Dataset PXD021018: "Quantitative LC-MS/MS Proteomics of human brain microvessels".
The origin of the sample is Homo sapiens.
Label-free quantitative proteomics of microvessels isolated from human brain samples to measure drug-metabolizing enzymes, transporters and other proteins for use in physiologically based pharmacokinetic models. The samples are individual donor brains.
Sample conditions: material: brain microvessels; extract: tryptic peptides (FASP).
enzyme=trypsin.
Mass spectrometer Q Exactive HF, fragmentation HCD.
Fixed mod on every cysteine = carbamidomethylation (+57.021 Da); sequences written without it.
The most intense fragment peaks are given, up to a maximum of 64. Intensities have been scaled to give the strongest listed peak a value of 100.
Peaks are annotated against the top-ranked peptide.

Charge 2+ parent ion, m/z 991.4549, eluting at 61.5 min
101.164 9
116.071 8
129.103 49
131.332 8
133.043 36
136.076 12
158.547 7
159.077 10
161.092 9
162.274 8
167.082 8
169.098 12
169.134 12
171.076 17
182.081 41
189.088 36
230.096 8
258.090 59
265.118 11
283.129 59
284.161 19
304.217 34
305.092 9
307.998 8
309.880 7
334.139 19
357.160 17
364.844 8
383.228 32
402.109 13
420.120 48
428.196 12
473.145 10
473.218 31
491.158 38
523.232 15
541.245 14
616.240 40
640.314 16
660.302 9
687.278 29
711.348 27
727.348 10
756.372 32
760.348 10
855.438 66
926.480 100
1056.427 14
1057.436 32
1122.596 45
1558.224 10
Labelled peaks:
- y1 +Y, 182.081
- y2 +T, 283.129
- y10, 1056.427
- b4, 473.218
- b7 +PSV, 756.372
- b8 +V, 855.438
- b9 +A, 926.480
- b11 +PV, 1122.596
- y2-H2O, 265.118
- int. PSV, 284.161
- int. CGS, 305.092
- int. PVC, 357.160
- int. PSVV, 383.228
- int. CGSD, 420.120
- int. APVC, 428.196
- int. PCPSV, 541.245
- int. PVCGSD, 616.240
- int. PCPSVV, 640.314
- imm C(cam), 133.043
- imm Y, 136.076
Peptide: KSPCPSVVAPVCGSDASTY, probability 0.90
Mods: only the fixed ones; Monoisotopic mass: 1980.8921 Da; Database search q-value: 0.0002; Protein match: Agrin (AGRN, O00468); Location: 199-217; Organism: Homo sapiens; Observed mass: 1980.895 Da; Order not fixed by the main ion series: K1-C4, P5-V7, P10-V11, C12-S17